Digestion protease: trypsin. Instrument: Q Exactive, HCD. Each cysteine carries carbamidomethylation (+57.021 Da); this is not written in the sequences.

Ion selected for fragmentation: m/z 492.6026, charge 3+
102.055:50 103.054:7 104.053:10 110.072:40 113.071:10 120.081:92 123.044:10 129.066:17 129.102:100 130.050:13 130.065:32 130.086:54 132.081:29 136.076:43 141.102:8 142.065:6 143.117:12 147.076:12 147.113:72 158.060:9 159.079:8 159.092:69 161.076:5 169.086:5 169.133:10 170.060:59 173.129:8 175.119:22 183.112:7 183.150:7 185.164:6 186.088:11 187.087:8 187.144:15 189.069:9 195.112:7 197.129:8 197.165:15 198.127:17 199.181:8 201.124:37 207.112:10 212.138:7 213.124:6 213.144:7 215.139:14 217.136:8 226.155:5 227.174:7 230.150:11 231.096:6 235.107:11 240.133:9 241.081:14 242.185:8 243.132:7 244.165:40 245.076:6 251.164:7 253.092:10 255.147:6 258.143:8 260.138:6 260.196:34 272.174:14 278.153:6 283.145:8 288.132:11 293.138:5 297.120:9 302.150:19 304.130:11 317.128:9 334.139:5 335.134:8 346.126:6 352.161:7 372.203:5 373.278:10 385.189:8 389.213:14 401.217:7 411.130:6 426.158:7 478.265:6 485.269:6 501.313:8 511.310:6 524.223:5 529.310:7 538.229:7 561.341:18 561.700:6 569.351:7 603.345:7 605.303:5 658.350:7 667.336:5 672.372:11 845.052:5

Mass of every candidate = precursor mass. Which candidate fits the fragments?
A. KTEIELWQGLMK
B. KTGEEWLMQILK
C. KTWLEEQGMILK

KTWLEEQGMILK, labeled C.

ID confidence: 0.99
Matched peaks: Imm-E 102.055 | Imm-M 104.053 | y1-H2O 129.102 | y1-NH3 130.086 | y1 147.113 | Imm-W 159.092 | y3 2+ 187.144 | b2-H2O 212.138 | b2-NH3 213.124 | b2 230.150 | y2-H2O 242.185 | y2 260.196 | int GMI 302.150 | int QGM 317.128 | y3 373.278 | y7-NH3 2+ 401.217 | a4 501.313 | b4-H2O 511.310 | b4 529.310 | y5 561.341 | b5 658.350 | y6-NH3 672.372